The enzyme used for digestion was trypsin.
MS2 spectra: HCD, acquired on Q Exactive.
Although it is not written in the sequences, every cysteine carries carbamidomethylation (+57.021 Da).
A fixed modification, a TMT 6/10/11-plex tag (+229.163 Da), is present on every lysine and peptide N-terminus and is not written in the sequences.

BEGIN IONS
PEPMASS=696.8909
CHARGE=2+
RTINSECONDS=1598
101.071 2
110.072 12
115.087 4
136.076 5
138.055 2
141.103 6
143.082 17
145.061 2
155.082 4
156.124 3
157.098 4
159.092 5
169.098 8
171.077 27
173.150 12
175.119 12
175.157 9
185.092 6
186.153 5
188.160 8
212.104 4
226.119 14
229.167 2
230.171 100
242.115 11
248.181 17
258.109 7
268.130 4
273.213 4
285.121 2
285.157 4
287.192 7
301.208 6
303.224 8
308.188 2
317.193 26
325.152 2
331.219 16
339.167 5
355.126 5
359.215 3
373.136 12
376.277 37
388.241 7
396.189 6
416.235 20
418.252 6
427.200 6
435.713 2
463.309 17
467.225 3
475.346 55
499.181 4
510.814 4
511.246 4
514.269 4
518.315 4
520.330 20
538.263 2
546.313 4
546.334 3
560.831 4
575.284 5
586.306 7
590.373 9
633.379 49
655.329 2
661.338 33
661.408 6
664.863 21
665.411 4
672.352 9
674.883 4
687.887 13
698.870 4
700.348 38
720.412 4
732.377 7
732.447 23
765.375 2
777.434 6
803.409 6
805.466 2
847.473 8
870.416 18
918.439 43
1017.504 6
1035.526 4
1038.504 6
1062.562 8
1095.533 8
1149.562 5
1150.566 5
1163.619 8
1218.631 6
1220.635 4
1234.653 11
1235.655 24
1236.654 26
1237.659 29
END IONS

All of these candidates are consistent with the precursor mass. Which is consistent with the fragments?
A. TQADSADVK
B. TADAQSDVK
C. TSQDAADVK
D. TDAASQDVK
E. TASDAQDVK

Choose C, TSQDAADVK. b and y ions matched to peaks: 10 for A, 9 for B, 15 for C, 9 for D and 8 for E.

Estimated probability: 0.99
Labelled peaks: intact tag (230.171); y2 (475.346); b7 (918.439); y1 (376.277); b4 (661.338); y5 (732.447); b1 (331.219); precursor-H2O++ (687.887); int(DAAD) (373.136); y3 (590.373); a1 (303.224); y8 (1062.562); y6 (847.473); int(DAA) (258.109); b5 (732.377); b2 (418.252); b8 (1017.504); b6 (803.409); y4 (661.408); b3 (546.313); a3 (518.315); imm. Q (101.071)